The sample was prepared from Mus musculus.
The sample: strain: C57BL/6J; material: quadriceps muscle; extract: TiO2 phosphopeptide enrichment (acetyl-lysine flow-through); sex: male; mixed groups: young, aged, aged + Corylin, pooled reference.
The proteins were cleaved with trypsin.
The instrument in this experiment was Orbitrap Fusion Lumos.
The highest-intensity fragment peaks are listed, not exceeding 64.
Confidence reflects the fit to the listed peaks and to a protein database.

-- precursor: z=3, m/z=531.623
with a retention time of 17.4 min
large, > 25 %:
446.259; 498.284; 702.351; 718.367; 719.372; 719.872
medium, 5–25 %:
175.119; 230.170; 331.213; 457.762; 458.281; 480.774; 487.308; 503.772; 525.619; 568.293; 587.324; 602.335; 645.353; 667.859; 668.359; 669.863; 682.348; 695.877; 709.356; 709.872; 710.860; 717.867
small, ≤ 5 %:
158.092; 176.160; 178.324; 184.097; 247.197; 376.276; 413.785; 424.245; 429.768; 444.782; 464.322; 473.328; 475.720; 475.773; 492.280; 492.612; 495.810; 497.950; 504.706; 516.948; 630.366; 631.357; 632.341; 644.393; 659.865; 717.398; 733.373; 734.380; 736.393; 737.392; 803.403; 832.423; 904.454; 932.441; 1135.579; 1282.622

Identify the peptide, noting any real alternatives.
* [TMT6plex]-K[Succinyl]EDTEK[TMT6plex]ER (prob. 0.90)

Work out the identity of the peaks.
{"y1-NH3": 158.092, "y1": 175.119, "cleaved tag": 230.170, "y3++": 331.213, "y5++": 446.259, "b1": 458.281, "y6++": 503.772, "p-H2O+++": 525.619, "y7++": 568.293, "b2": 587.324, "y3-NH3": 644.393, "b6++": 645.353, "b3": 702.351, "b7++": 709.872, "int. TEK[TMT6plex]E": 717.398, "b4": 803.403, "b5": 932.441, "y7": 1135.579}

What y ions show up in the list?
y1, y3, y5, y6 and y7.